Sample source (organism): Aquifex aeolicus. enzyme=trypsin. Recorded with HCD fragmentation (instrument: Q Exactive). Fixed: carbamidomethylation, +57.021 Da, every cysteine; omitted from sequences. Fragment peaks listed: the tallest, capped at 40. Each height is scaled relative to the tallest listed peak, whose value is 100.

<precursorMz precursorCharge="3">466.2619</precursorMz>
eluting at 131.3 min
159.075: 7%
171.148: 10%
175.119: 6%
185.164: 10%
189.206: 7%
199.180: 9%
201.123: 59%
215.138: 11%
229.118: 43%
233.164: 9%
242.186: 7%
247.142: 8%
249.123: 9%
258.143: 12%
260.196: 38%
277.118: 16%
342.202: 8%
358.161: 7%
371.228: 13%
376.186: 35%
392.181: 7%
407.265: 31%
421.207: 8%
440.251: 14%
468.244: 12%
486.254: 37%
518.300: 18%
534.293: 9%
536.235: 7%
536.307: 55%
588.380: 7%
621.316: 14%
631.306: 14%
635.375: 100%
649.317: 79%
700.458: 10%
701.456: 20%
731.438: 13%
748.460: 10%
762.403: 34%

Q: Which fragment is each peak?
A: 260.196 (y2 +LK) | 407.265 (y3 +F) | 536.307 (y4 +E) | 635.375 (y5 +V) | 748.460 (y6 +L) | 258.143 (b2 +KE) | 371.228 (b3 +I) | 486.254 (b4 +D) | 649.317 (b5 +Y) | 762.403 (b6 +L) | 242.186 (y2-H2O) | 518.300 (y4-H2O) | 731.438 (y6-NH3) | 468.244 (b4-H2O) | 631.306 (b5-H2O) | 201.123 (int. ID-CO) | 229.118 (int. ID) | 249.123 (int. EF-CO) | 277.118 (int. EF) | 342.202 (int. LVE) | 358.161 (int. EID) | 376.186 (int. VEF) | 392.181 (int. IDY)

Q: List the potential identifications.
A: KEIDYLVEFLK
P(correct): 0.99
Alternatives: none found

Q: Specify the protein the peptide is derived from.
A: ABC transporter (abcT2, O66871), residues 106 to 116.

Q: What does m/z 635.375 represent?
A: The signal at m/z 635.375 corresponds to y5, namely the last 5 residues (VEFLK), charge 1+.

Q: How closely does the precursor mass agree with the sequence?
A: Calculated m/z 466.2623 implies an error of -0.8 ppm.